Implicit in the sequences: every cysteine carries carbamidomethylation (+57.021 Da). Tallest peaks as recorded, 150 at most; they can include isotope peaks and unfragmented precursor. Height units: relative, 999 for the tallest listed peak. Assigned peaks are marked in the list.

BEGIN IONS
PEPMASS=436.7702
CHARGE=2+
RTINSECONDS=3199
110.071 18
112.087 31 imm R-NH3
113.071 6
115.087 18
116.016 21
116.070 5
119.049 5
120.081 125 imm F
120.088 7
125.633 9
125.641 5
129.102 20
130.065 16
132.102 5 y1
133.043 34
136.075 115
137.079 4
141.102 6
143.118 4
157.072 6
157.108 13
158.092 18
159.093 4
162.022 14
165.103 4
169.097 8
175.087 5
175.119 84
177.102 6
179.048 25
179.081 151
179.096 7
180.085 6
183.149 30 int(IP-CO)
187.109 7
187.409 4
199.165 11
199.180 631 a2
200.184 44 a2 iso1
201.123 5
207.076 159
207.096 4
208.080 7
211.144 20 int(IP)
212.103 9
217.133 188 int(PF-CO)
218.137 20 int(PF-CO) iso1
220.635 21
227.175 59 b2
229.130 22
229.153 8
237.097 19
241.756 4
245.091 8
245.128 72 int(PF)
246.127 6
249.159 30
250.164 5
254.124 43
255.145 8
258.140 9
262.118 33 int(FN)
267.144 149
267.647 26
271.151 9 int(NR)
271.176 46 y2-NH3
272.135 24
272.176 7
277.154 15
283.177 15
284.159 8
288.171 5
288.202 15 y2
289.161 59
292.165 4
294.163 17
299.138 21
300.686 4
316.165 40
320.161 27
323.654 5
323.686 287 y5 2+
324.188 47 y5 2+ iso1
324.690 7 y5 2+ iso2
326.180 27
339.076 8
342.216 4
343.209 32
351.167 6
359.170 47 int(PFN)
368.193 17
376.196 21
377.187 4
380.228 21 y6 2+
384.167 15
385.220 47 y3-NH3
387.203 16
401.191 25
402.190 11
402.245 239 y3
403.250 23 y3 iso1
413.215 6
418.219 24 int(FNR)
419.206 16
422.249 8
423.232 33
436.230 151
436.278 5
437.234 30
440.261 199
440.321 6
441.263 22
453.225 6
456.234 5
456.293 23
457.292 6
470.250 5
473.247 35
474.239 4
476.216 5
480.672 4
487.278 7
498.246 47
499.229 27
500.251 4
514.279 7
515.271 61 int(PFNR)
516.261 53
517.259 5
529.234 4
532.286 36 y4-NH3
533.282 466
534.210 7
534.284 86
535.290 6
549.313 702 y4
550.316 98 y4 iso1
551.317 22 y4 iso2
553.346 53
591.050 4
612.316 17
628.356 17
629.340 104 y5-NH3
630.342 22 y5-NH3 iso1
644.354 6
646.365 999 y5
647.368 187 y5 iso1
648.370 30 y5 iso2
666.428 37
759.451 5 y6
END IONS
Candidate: IIPFNRL (prob. 0.99)
Mods: none
Chemical formula: C42H69N11O9
Mass error: -2.4 ppm
Bond coverage: 6 of 6
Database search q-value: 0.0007
Protein: Fibrinogen gamma chain (FGG, P02679)
Termini: one end was not made by the enzyme

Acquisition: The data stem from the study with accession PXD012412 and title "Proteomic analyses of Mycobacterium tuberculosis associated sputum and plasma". The study covers Mycobacterium tuberculosis and Homo sapiens. Proteomic survey of sputum and blood plasma from people with active tuberculosis, latent tuberculosis and healthy individuals, aiming to find biomarkers that distinguish infection outcomes. Sample details: extract: FASP tryptic digest. Protease for the digest: trypsin. The peptide ions were fragmented by HCD; the mass spectrometer was Q Exactive.